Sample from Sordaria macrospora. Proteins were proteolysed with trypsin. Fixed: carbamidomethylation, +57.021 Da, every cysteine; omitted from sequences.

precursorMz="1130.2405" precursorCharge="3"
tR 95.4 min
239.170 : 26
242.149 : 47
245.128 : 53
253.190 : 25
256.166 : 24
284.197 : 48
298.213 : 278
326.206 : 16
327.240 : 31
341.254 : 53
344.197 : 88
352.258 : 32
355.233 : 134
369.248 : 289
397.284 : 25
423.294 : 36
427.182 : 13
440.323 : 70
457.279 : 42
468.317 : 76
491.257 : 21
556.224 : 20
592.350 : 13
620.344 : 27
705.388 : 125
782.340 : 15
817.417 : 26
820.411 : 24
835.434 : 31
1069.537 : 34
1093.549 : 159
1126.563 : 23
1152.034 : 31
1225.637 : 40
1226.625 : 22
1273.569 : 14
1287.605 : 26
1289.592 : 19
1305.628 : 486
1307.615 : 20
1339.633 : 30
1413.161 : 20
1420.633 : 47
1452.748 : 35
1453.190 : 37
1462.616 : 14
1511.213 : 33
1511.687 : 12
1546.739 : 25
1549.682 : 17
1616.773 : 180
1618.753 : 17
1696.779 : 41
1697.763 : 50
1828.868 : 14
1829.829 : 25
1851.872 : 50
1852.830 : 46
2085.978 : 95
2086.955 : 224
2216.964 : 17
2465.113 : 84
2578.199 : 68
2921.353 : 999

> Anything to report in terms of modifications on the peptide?
No modifications to list.

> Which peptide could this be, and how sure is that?
ALLAVPFVLYSQPHGVFEDPDSSVDTLSQTR - near certain, 99%

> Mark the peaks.
internal-PF at 245.128 | internal-LAV at 284.197 | b(3) at 298.213 | a(4) at 341.254 | y(6)-18^2+ at 344.197 | b(4) at 369.248 | a(5) at 440.323 | internal-PFVL at 457.279 | b(5) at 468.317 | y(4) at 491.257 | internal-PFVLY at 620.344 | y(6) at 705.388 | y(7) at 820.411 | y(10) at 1093.549 | b(23)-18^2+ at 1226.625 | y(12)-18 at 1287.605 | y(23)^2+ at 1289.592 | y(12) at 1305.628 | y(13) at 1420.633 | y(14) at 1549.682 | y(15) at 1696.779 | y(17) at 1852.830 | y(19) at 2086.955 | y(22) at 2465.113 | y(23) at 2578.199 | y(26) at 2921.353